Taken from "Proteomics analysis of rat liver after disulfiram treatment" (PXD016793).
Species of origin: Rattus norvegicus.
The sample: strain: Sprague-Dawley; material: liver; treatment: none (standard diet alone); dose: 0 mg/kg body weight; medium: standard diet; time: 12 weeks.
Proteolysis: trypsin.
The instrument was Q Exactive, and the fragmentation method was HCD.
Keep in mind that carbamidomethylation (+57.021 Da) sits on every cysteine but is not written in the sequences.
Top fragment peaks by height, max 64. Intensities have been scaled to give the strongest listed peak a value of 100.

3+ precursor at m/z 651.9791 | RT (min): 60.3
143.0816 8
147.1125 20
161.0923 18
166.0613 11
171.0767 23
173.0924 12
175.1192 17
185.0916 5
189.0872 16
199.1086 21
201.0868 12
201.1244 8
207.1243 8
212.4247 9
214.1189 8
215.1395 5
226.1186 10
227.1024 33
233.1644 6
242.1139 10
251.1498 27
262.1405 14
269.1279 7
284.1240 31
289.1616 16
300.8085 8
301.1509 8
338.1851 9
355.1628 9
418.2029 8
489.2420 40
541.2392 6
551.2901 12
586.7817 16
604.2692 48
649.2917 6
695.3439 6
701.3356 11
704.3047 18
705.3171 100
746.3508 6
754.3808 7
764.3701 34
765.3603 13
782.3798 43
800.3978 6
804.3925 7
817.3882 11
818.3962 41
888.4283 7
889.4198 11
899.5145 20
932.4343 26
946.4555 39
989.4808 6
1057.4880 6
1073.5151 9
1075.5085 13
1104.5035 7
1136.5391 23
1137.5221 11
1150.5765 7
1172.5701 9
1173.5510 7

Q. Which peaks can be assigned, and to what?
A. {"175.1192": "y1", "289.1616": "y2", "418.2029": "y3", "489.2420": "y4", "604.2692": "y5", "705.3171": "y6", "818.3962": "y7", "889.4198": "y8", "946.4555": "y9", "1075.5085": "y10", "1172.5701": "y11", "586.7817": "y11 2+", "251.1498": "b2", "338.1851": "b3", "551.2901": "b5", "695.3439": "b7", "782.3798": "b8", "1136.5391": "b12", "800.3978": "y7-H2O", "1057.4880": "y10-H2O", "764.3701": "b8-H2O", "765.3603": "b8-NH3", "754.3808": "a8", "185.0916": "internal-SP", "199.1086": "internal-PE-CO", "214.1189": "internal-VN", "215.1395": "internal-LT", "227.1024": "internal-PE", "242.1139": "internal-GSP", "284.1240": "internal-PEG", "301.1509": "internal-SVN", "355.1628": "internal-PEGA"}

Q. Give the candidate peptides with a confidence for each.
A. IHSVNSGSPEGALTDAENR (almost certain)
Probably co-isolated: AEDTAIYYCAK [z=2] - y1 147.1125, b2 201.0868, y5 704.3047, y6 817.3882, y7 888.4283, y8 989.4808, y9 1104.5035